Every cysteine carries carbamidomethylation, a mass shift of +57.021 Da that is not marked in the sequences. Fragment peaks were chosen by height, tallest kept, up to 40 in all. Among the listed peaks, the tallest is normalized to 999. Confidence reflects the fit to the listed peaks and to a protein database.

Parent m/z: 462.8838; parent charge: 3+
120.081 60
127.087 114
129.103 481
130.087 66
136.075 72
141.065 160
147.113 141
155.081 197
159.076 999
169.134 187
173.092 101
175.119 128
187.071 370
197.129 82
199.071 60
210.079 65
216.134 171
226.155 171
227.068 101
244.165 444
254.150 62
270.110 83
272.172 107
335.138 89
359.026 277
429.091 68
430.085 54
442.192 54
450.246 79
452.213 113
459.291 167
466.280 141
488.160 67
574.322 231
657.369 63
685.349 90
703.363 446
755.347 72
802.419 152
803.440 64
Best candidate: DAEDGPVEDSKPK
Chance of being right: 0.99
Elemental formula: C57H91N15O25
Matched intensity: 71%
Bond coverage: 8 of 12
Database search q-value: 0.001
Protein: Troponin T, cardiac muscle (Tnnt2, P50753)
Residues whose order the peaks leave open: D1-A2, E3-G5, S10-K11
Assignments:
127.087,internal GP-CO
129.103,y1-H2O+
130.087,y1-NH3+
147.113,y1+
155.081,internal GP
159.076,a2+
169.134,internal PV-CO
187.071,b2+
197.129,internal PV
216.134,internal SK
226.155,y2-H2O+
244.165,y2+
254.150,internal GPV
450.246,y8++
459.291,y4+
488.160,b5+
574.322,y5+
685.349,y6-H2O+
703.363,y6+
802.419,y7+

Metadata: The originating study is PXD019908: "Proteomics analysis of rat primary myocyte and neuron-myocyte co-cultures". Material from Rattus norvegicus was analysed. The study asks how sympathetic neurons affect cardiomyocyte network dynamics and conduction, using neonatal rat cardiomyocyte monocultures and sympathetic stellate neuron–cardiomyocyte co-cultures. Label-free proteomics compared co-cultures with myocyte monocultures. Only the co-culture runs are in this set. Sample conditions: material: neonatal cardiomyocyte and sympathetic neuron co-culture cells; treatment: co-culture with sympathetic stellate neurons. Protease used: trypsin. The spectra were recorded on Q Exactive.